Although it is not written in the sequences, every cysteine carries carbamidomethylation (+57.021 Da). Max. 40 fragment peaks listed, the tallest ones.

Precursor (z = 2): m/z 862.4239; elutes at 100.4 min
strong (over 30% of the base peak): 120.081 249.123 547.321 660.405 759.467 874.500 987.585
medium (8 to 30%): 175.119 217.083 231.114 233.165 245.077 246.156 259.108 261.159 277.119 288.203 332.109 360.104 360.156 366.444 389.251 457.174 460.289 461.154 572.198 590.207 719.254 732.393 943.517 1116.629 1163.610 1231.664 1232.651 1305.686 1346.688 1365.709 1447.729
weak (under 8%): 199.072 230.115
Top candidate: EFTDDEIDVISATLR
Certainty: confident, 99%
Modified residues: none; Molecular formula: C74H118N18O29; Precursor mass error: +1.2 ppm; Backbone bonds with an ion: 13 of 14; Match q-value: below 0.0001; Species: Paracoccus denitrificans
Ion assignments: 175.12: y1 | 288.20: y2 | 389.25: y3 | 460.29: y4 | 547.32: y5 | 660.41: y6 | 759.47: y7 | 874.50: y8 | 987.59: y9 | 1116.63: y10 | 1231.66: y11 | 1346.69: y12 | 1447.73: y13 | 277.12: b2 | 259.11: b2-H2O | 360.16: b3-H2O | 590.21: b5-H2O | 719.25: b6-H2O | 249.12: a2 | 199.07: int(TD-H2O) | 217.08: int(TD) | 245.08: int(DE) | 332.11: int(TDD) | 360.10: int(DDE) | 461.15: int(TDDE) | 120.08: immonium F

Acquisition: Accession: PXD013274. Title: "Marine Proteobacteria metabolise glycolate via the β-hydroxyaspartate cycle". Biological source: Paracoccus denitrificans PD1222. Sample details: strain: PD1222; material: cells; time: mid-exponential phase; extract: SDS lysate, tryptic peptides (SP3). Digestion of the proteins employed trypsin. Instrument for these spectra: Q Exactive.